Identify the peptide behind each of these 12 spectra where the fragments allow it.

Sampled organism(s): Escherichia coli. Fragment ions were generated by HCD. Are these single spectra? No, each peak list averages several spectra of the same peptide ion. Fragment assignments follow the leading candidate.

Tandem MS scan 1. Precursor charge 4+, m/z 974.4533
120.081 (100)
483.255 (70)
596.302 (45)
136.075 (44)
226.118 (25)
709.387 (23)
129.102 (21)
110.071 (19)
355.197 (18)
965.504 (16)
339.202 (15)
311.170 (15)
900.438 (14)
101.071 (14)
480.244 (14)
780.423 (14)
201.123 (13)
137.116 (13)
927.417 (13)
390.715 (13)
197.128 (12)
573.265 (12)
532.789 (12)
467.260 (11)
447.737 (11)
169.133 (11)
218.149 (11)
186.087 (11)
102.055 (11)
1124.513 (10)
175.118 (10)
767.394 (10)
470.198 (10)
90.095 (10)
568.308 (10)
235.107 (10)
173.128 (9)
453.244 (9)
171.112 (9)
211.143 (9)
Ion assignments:
101.07 imm. Q
102.06 imm. E
110.07 imm. H
120.08 imm. F
136.08 imm. Y
311.17 internal PVN
339.20 internal PQL
470.20 y4
573.27 internal PVNFD
Best match: GTFPQLN(deam)LAPVNFDALFMNYLQQQAGEGTEEHQDA [20%] or GTFPQLNLAPVN(deam)FDALFMNYLQQQAGEGTEEHQDA [20%] or GTFPQLNLAPVNFDALFMN(deam)YLQQQAGEGTEEHQDA [20%]
Positional isomers that this scan does not fully resolve.

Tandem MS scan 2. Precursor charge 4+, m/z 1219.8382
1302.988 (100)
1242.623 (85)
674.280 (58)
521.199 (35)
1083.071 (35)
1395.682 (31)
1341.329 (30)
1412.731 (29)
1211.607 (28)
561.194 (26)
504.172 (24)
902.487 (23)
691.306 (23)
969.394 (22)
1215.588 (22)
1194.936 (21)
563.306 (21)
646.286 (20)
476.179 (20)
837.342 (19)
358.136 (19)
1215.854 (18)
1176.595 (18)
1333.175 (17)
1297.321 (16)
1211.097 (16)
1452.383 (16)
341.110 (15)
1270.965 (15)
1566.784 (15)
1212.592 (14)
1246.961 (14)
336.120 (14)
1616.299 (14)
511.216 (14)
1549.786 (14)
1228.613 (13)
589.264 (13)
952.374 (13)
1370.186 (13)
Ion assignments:
336.12 b3
358.14 internal DNAG
504.17 b5-NH3
521.20 b5
561.19 b6-NH3
563.31 y5
674.28 b7-NH3
691.31 b7
837.34 b8-NH3
902.49 y8
952.37 b9-NH3
969.39 b9
1176.60 y21^2
1215.59 precursor-NH3^4
1215.85 precursor-NH3^4 M+1
1242.62 y11
1270.97 y35^3
1370.19 y24^2
1412.73 y13
1549.79 y14
1566.78 y27^2
1616.30 y28^2
Best match: GYDNAGLYDPAGVGGTHVMYVLHHADKPN(deam)LYHGLPENPEISETVK [90%]
PTMs: deamidation on N29 | From protein: Formate dehydrogenase-O iron-sulfur subunit (fdoH, P0AAJ5) | Protein positions: 207-251 | Order taken from the database: G1-D3, N4-A5, G6-L7, Y8-D9, A11-H17, M19-V21, L22-H24, A25-Y31, G33-L34, P35-N37, P38-I40, S41-K45

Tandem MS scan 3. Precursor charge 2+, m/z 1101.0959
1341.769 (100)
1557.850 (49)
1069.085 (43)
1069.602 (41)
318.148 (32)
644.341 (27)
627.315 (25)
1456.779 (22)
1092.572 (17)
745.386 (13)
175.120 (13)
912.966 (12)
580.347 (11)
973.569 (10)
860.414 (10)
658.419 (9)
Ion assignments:
175.12 y1
318.15 b3
580.35 b6-CH4SO
627.32 b6-NH3
644.34 b6
658.42 y5
745.39 b7
860.41 b8
973.57 y8
1069.09 precursor-CH4SO^2
1069.60 y9-NH3
1092.57 precursor-NH3^2
1341.77 y12
1456.78 y13
1557.85 y14
Best match: GLM(ox)LNVTDPASIESVLEKIR [90%]
PTMs: oxidation on M3 | From protein: 3-oxoacyl-[acyl-carrier-protein] reductase FabG (fabG, P0AEK2) | Protein positions: 55-74 | Order taken from the database: G1-M3, L4-V6, P9-I12, E13-V15, L16-I19

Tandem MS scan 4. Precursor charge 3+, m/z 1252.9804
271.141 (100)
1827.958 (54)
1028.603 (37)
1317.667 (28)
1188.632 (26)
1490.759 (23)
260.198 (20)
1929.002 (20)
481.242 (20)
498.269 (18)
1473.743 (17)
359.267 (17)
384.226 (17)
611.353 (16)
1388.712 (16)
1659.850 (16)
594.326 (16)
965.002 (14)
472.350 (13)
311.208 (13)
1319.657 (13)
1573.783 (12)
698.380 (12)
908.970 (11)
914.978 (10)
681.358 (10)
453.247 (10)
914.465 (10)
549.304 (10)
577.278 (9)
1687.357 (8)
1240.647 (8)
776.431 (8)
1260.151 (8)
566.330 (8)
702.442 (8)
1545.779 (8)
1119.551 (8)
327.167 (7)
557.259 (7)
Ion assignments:
260.20 y2
271.14 b3
327.17 internal PTQ
359.27 y3
384.23 b4
472.35 y4
481.24 b5-NH3
498.27 b5
557.26 internal PTQTE
594.33 b6-NH3
611.35 b6
681.36 b7-NH3
698.38 b7
702.44 y6
1028.60 y9
1188.63 y10
1317.67 y11
1388.71 y12
1473.74 y27^2
1659.85 y15
1687.36 y31^2
1827.96 y17
Best match: GNVINLSLGFSHPVDHQ(deam)LPAGITAEC(cam)PTQTEIVLK [85%] or GNVIN(deam)LSLGFSHPVDHQLPAGITAEC(cam)PTQTEIVLK [15%]
Positional isomers that this scan does not fully resolve.
PTMs: deamidation on Q17 and carbamidomethylation on C26 | From protein: Large ribosomal subunit protein uL6 (rplF, P0AG55) | Protein positions: 100-134 | Order taken from the database: G1-V3, G9-L18, P19-A20, G21-T23, P27-Q29, T30-E31, L34-K35

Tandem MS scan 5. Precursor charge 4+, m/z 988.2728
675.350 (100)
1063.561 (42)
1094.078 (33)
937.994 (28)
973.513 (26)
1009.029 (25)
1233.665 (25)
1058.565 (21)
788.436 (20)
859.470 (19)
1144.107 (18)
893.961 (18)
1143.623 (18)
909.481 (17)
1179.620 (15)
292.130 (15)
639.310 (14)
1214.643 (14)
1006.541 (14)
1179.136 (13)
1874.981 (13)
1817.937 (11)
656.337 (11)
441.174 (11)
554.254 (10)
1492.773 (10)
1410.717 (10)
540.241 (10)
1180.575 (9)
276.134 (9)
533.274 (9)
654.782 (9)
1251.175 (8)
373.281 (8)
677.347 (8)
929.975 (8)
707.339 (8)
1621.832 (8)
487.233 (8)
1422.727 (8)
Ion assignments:
276.13 internal GFA
441.17 internal PDGGN
540.24 b7-NH3
554.25 internal PDGGNI
639.31 b8-NH3
656.34 b8
675.35 y6
788.44 y7
859.47 y8
893.96 y18^2
1006.54 y9
1063.56 y10
1233.67 y12
1410.72 b15
Best match: GNSGGALVNLN(deam)GELIGINTAILAPDGGNIGIGFAIPSNMVK [75%] or GNSGGALVN(deam)LNGELIGINTAILAPDGGNIGIGFAIPSNMVK [10%]
Positional isomers that this scan does not fully resolve.
From protein: Periplasmic serine endoprotease DegP (degP, P0C0V0) | Protein positions: 234-274

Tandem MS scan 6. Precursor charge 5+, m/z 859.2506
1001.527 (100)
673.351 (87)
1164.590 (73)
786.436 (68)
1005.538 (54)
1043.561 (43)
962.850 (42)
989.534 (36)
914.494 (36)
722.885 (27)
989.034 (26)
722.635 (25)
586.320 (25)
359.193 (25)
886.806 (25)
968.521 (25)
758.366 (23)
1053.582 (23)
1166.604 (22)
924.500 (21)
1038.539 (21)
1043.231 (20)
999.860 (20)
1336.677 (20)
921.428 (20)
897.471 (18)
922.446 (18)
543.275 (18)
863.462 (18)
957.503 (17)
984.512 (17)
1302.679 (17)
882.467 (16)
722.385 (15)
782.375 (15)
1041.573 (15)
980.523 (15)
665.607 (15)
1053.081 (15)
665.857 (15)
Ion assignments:
359.19 y3
586.32 y5
673.35 y6
786.44 y7
863.46 b23^3
882.47 b15^2
897.47 y8-NH3
914.49 y8
980.52 b17-H2O^2
984.51 y9-NH3
989.53 b17^2
1001.53 y9
1041.57 b9
1043.56 b28^3
1053.58 b18^2
1164.59 y10
1166.60 b20^2
1302.68 b11
Best match: HFTLKSDVLFNFN(deam)KATLKPEGQAALDQLYSQLSNLDPK [70%] or HFTLKSDVLFN(deam)FNKATLKPEGQAALDQLYSQLSNLDPK [20%]
Positional isomers that this scan does not fully resolve.
From protein: Outer membrane protein A (ompA, P0A910) | Protein positions: 214-251

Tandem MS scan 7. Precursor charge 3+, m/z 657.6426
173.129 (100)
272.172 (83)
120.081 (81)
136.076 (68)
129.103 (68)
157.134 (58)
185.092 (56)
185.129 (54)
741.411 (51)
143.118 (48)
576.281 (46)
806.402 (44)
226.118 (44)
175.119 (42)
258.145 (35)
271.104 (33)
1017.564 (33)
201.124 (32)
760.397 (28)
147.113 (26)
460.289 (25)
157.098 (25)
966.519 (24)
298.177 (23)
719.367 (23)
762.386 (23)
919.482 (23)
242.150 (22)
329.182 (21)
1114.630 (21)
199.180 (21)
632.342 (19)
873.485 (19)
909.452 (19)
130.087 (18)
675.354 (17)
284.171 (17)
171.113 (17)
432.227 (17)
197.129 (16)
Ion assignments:
120.08 imm. F
129.10 y1-H2O
130.09 y1-NH3
143.12 a2
147.11 y1
171.11 b2
258.15 b3
432.23 y4
576.28 y6
675.35 y7
762.39 y8
909.45 y9
Best match: GISNLNNMAM(ox)FSVSGPGMK [55%] or GISNLNNM(ox)AMFSVSGPGMK [35%]
Positional isomers that this scan does not fully resolve.
From protein: Bifunctional aspartokinase/homoserine dehydrogenase 1 (thrA, P00561) | Protein positions: 308-326

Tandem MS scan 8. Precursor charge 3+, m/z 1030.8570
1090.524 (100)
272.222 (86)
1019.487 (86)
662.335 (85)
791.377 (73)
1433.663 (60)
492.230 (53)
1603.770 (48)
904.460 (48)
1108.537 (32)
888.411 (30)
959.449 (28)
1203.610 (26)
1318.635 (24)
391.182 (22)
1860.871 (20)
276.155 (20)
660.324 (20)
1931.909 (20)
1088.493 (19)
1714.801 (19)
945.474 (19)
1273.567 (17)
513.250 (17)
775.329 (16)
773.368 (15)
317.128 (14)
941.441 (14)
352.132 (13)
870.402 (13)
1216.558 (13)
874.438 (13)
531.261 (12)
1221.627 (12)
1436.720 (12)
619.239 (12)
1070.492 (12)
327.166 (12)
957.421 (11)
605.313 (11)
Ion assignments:
352.13 b3
874.44 y8
945.47 y9
1090.52 y10-H2O
1108.54 y10
1203.61 y11-H2O
1221.63 y11
1436.72 y13
Best match: GYMVGPN(deam)GPVN(deam)LQIIVSQLYADVSQGNVR [90%]
PTMs: deamidation on N7 and deamidation on N11 | From protein: Uncharacterized lipoprotein YajG (yajG, P0ADA5) | Protein positions: 92-120 | Order taken from the database: G1-M3, V4-V16, S17-Q18, D22-R29

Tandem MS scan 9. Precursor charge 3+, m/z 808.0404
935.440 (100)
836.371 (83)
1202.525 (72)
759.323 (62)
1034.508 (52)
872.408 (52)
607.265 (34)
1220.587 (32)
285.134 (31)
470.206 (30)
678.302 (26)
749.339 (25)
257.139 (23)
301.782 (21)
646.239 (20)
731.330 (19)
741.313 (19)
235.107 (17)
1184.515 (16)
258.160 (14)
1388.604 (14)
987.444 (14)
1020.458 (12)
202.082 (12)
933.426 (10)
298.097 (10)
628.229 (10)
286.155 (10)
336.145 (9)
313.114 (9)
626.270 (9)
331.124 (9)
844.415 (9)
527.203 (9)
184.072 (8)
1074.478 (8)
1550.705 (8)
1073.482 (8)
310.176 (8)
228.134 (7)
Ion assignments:
184.07 internal GGS-H2O
202.08 internal GGS
257.14 a2
258.16 internal WV-CO
285.13 b2
286.16 internal WV
298.10 internal HC(cam)
310.18 y2
313.11 internal N(deam)SQ-H2O
331.12 internal N(deam)SQ
470.21 y3
607.27 y4
628.23 b6-H2O
646.24 b6
678.30 y5
731.33 a7
741.31 b7-H2O
749.34 y6
759.32 b7
836.37 y7
844.42 a8
872.41 b8
935.44 y8
1034.51 y9
1184.52 b11-H2O
1202.53 b11
1220.59 y10
1388.60 b12
1550.71 y13
Best match: HFC(cam)GGSLIN(deam)SQWVVSAAHC(cam)YK [99%]
PTMs: carbamidomethylation on C3, deamidation on N9 and carbamidomethylation on C19 | Order taken from the database: H1-F2, C3-S6, N9-Q11, Y20-K21

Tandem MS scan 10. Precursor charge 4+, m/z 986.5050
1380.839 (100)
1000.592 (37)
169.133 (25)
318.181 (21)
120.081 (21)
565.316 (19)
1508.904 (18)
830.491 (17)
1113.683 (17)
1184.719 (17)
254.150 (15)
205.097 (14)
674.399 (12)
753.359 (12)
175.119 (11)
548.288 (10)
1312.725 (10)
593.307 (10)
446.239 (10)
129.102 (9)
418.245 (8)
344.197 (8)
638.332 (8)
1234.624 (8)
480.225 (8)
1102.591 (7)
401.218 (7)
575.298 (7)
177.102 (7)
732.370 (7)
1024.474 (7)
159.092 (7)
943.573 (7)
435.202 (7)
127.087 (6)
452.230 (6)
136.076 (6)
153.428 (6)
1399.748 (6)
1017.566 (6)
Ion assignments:
120.08 imm. F
129.10 a2
254.15 b3
732.37 y6
1102.59 y10
1234.62 y23^2
1312.73 y12
1399.75 y13
Best match: GVPVPPGC(cam)LIDVN(deam)GVPTTNPAVMQESPLGSLLTFAEHK [55%]

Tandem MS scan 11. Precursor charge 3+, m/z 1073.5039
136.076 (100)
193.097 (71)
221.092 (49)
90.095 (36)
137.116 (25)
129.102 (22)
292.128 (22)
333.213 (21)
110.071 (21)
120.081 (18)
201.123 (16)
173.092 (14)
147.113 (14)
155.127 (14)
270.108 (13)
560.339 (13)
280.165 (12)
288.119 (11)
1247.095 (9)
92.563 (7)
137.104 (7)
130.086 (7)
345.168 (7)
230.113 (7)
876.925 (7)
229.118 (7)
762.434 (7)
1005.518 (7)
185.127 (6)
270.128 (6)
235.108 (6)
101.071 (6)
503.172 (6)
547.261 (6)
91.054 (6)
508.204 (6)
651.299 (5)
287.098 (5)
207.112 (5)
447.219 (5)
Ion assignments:
129.10 y1-H2O
130.09 y1-NH3
136.08 imm. Y
147.11 y1
230.11 internal TGA
287.10 b3
333.21 y3
503.17 b5
560.34 y6
762.43 y8
1005.52 y10
Best match: GNDTDTYALKDTN(deam)GNLYAADVNETTGAVSVK [50%] or GNDTDTYALKDTNGN(deam)LYAADVNETTGAVSVK [10%]
Positional isomers that this scan does not fully resolve.

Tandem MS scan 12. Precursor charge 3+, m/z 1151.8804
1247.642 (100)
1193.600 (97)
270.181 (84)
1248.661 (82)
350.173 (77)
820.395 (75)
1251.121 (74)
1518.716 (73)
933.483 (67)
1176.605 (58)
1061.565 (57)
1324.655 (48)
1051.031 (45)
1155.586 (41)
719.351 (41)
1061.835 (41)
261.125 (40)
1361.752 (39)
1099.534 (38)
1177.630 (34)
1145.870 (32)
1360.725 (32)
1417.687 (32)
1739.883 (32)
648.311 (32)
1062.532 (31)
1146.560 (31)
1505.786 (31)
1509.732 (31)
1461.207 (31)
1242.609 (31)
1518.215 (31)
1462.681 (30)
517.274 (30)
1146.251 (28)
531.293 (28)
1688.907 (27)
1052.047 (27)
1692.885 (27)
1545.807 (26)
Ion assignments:
270.18 b3
517.27 y5
531.29 y10^2
648.31 y6
719.35 y7
820.40 y8
933.48 y9
1145.87 precursor-H2O^3
1176.61 y11
1247.64 y12
1248.66 y12 M+1
1360.73 y13
Best match: GVLFN(deam)SGEFN(deam)GLDHEAAFN(deam)AIADKLTAMGVGER [90%]
PTMs: deamidation on N5, deamidation on N10 and deamidation on N19 | From protein: Leucine--tRNA ligase (leuS, P07813) | Protein positions: 379-411 | Order taken from the database: G1-L3, F4-A20, G29-R33